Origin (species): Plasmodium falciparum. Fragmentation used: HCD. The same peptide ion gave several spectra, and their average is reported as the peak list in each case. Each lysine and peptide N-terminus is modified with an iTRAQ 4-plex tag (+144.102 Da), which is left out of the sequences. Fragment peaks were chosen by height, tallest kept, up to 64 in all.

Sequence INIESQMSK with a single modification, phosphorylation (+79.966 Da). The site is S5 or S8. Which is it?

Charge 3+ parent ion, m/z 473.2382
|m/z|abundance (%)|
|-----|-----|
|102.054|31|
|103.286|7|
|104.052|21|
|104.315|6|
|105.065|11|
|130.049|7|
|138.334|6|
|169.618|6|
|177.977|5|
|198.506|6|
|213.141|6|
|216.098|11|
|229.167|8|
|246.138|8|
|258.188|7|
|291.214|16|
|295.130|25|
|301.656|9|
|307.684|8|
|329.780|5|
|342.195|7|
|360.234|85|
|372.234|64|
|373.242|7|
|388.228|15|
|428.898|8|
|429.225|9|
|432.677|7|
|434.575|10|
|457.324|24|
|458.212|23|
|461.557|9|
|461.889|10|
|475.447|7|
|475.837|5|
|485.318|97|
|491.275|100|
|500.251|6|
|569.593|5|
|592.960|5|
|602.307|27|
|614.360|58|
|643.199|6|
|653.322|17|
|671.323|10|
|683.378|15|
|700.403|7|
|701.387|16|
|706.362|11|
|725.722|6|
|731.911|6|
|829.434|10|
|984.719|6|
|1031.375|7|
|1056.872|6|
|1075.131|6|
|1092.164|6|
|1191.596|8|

The location is S8: INIESQMS[+79.9663]K. Agreement with y3++ at 295.130, y2 at 458.212 and b5 at 701.387 is found for S8 but not for S5.

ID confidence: 99%
Peak annotations:
102.054 Imm-E
104.052 Imm-M
216.098 SQ internal
246.138 y3-H3PO4++
258.188 b1
291.214 y1
295.130 y3++
360.234 y2-H3PO4
372.234 b2
373.242 b2 iso1
457.324 a3
458.212 y2
485.318 b3
491.275 y3-H3PO4
614.360 b4
683.378 b5-H2O
701.387 b5
706.362 y5-H3PO4
829.434 b6